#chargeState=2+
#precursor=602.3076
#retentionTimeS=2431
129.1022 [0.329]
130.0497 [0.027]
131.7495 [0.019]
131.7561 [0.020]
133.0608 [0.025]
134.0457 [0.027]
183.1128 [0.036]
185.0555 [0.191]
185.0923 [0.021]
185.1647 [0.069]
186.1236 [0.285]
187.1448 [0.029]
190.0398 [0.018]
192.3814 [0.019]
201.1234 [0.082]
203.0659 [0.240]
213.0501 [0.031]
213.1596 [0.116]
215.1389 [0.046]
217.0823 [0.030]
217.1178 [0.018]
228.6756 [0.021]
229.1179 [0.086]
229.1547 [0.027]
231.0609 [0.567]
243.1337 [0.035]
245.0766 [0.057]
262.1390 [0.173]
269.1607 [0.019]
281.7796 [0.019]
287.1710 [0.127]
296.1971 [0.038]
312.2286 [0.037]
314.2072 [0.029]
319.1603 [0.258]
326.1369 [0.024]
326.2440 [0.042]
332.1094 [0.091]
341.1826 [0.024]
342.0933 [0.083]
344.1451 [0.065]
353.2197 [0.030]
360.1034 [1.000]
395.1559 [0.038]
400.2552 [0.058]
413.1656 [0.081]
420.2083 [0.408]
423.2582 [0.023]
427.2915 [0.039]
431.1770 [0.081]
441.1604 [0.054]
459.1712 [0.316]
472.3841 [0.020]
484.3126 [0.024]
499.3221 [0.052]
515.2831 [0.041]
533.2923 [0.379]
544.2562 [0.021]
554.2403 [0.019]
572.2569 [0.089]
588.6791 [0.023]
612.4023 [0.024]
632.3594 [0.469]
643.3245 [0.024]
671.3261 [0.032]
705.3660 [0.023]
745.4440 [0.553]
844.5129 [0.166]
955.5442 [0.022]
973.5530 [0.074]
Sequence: DDEVIVLTGKD
Confidence: near certain, 99%
Not ruled out: none found
PTMs: none | Molecular formula: C51H86N12O21 | Calculated mass: 1202.6030 Da | Mass error: -2.0 ppm | Bond coverage: 9 of 10 | Neutral mass: 1202.601 Da | Cleavage: one end was not made by the enzyme
Ions assigned:
* 134.05 = y1
* 185.16 = internal VI-CO
* 186.12 = internal GK
* 187.14 = internal LT-CO
* 201.12 = internal EV-CO
* 203.07 = a2
* 213.05 = b2-H2O
* 213.16 = internal VI
* 215.14 = internal LT
* 217.08 = internal DE-CO
* 229.12 = internal EV
* 231.06 = b2
* 245.08 = internal DE
* 262.14 = y2
* 269.16 = internal TGK-H2O
* 287.17 = internal TGK
* 296.20 = internal VLT-H2O
* 312.23 = internal VIV
* 314.21 = internal VLT
* 319.16 = y3
* 326.14 = internal DEV-H2O
* 326.24 = internal IVL
* 332.11 = a3
* 342.09 = b3-H2O
* 344.15 = internal DEV
* 360.10 = b3
* 400.26 = internal LTGK
* 420.21 = y4
* 427.29 = internal IVLT
* 431.18 = a4
* 441.16 = b4-H2O
* 459.17 = b4
* 515.28 = y5-H2O
* 533.29 = y5
* 554.24 = b5-H2O
* 572.26 = b5
* 632.36 = y6
* 643.32 = a6
* 671.33 = b6
* 745.44 = y7
* 844.51 = y8
* 955.54 = y9-H2O
* 973.55 = y9

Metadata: The sample: organism: Escherichia phage; strain: phi419; material: CsCl-purified phage particles; shiga toxin gene: stx2a present. Proteins were proteolysed with trypsin. For these measurements the instrument was Orbitrap Fusion Lumos and fragmentation was done by HCD.